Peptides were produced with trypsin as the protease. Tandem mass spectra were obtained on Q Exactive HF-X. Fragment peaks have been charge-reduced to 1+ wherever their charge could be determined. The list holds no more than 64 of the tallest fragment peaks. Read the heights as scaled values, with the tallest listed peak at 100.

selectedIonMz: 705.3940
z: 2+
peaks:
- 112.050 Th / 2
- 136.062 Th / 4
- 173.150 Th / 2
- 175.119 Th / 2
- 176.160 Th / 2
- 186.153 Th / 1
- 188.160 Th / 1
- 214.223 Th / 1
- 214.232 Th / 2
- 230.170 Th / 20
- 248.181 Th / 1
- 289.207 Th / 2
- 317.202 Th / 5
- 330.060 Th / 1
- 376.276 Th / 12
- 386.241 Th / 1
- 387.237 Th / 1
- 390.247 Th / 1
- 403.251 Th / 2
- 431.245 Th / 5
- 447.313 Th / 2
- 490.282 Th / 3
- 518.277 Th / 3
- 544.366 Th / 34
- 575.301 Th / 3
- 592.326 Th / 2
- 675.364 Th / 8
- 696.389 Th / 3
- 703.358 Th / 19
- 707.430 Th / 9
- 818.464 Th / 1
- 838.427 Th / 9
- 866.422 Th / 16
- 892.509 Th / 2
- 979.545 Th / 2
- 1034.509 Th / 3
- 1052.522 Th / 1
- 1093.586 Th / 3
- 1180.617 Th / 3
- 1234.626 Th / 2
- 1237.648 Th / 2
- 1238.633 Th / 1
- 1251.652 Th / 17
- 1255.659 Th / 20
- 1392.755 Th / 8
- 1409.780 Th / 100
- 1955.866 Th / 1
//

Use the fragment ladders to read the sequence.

Converting the precursor at m/z 705.3940 (2+) to neutral mass gives 1408.773 Da.

The y ladder begins at 19.018 (water plus a proton) and is read from the C-terminus:
y1 376.276: +357.258 = K(+229.16)
y2 447.313: +71.037 = A
y3 544.366: +97.053 = P
y4 707.430: +163.064 = Y
y6 892.509: +185.079 = tentatively A + N, or G + Q, order unknown
y7 979.545: +87.036 = S
y8 1093.586: +114.041 = N
From the end of the y ladder to the whole peptide (MH+): 316.19 = S with the terminal +229.16

With a proton (1.007) as the starting point, the b ladder from the N-terminus reads:
b1 317.202: +316.195 = S with the terminal +229.16
b2 431.245: +114.043 = N
b3 518.277: +87.032 = S
b4 575.301: +57.024 = G
b5 703.358: +128.057 = Q
b6 866.422: +163.064 = Y
b8 1034.509: +168.087 = tentatively A + P, order unknown
Last b ion to whole peptide (MH+, less water): 357.26 = K(+229.16)

Match = [TMT6plex]-SNSGQYPAK[TMT6plex], mass (calc.) = 1408.772 Da.

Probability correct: 99%
Annotated peaks: 376.276 [y_1+]; 447.313 [y_2+]; 544.366 [y_3+]; 707.430 [y_4+]; 892.509 [y_6+]; 979.545 [y_7+]; 1093.586 [y_8+]; 317.202 [b_1+]; 431.245 [b_2+]; 518.277 [b_3+]; 575.301 [b_4+]; 703.358 [b_5+]; 866.422 [b_6+]; 1034.509 [b_8+]; 818.464 [y_5-NH3+]; 289.207 [a_1+]; 403.251 [a_2+]; 675.364 [a_5+]; 838.427 [a_6+]; 696.389 [p-H2O++]; 1409.780 [p+]; 230.170 [tag ion]